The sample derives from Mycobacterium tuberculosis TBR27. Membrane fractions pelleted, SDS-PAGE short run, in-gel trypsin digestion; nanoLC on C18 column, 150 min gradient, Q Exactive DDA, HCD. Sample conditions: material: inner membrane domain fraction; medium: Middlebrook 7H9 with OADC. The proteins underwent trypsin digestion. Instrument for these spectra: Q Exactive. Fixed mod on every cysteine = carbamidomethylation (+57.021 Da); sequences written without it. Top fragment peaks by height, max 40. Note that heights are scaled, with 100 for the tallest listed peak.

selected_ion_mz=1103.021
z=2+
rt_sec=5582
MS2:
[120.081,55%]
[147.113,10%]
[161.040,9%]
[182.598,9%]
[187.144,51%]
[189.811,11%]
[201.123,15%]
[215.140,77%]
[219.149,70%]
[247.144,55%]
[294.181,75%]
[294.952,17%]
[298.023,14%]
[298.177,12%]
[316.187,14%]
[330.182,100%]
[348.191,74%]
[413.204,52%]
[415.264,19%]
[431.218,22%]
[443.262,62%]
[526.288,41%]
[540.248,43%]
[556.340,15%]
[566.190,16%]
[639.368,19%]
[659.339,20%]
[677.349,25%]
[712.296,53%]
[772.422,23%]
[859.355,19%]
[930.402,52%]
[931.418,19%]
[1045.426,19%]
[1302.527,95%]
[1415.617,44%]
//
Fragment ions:
* 147.113 = y1 +K
* 294.181 = y2 +F
* 540.248 = y4 +MD
* 712.296 = y6 +GD
* 930.402 = y8 +AF
* 1045.426 = y9 +D
* 1302.527 = y12 +GAE
* 1415.617 = y13 +L
* 247.144 = b2 +FV
* 348.191 = b3 +T
* 677.349 = b6 +LTD
* 330.182 = b3-H2O
* 443.262 = b4-H2O
* 659.339 = b6-H2O
* 772.422 = b7-H2O
* 219.149 = a2
* 187.144 = internal-TL-CO
* 201.123 = internal-VT
* 215.140 = internal-TL
* 298.177 = internal-TLT-H2O
* 316.187 = internal-TLT
* 431.218 = internal-TLTD
* 120.081 = Imm-F
* 931.418 = y8 iso1
Peptide call: FVTLTDILGAEDAFGDMDFK 0.99
Chemical formula: C100H149N21O33S
Calculated monoisotopic mass: 2204.0347 Da
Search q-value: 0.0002
Taxon: Mycobacterium tuberculosis